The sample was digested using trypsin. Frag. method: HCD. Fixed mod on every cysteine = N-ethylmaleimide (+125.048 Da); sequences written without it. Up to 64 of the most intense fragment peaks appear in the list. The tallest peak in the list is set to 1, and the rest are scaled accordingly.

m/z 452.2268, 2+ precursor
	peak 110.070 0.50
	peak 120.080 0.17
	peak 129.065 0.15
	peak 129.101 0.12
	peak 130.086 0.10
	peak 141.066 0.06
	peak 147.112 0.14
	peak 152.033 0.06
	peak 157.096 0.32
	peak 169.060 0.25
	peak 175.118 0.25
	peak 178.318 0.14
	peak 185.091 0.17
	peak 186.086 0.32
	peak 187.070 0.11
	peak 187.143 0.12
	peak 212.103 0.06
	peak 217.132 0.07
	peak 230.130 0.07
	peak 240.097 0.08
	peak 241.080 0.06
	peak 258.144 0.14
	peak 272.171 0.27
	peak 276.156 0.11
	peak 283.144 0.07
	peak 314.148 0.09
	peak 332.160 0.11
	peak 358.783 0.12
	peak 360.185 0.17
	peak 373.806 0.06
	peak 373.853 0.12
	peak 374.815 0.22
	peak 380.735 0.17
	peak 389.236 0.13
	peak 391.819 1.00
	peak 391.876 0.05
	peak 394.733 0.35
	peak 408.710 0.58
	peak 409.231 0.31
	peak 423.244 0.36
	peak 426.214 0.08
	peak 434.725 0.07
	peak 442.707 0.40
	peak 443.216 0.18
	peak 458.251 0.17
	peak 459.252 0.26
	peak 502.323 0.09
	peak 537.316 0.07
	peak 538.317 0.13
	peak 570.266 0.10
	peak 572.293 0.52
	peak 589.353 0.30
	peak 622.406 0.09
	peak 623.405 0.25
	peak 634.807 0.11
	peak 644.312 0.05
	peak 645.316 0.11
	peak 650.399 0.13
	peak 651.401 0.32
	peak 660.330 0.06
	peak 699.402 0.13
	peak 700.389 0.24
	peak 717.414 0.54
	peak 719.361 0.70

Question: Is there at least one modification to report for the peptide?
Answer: No modification to report.

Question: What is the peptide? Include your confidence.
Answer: SPFYHPR (99%)

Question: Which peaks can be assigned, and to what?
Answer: 175.12: y1; 272.17: y2; 409.23: y3; 572.29: y4; 719.36: y5; 360.19: y5++; 408.71: y6++; 185.09: b2; 332.16: b3; 314.15: b3-H2O; 157.10: a2; 110.07: H immonium; 120.08: F immonium

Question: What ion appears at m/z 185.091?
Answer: mz=185.091; ion=b2; description=the first 2 residues (SP), charge 1+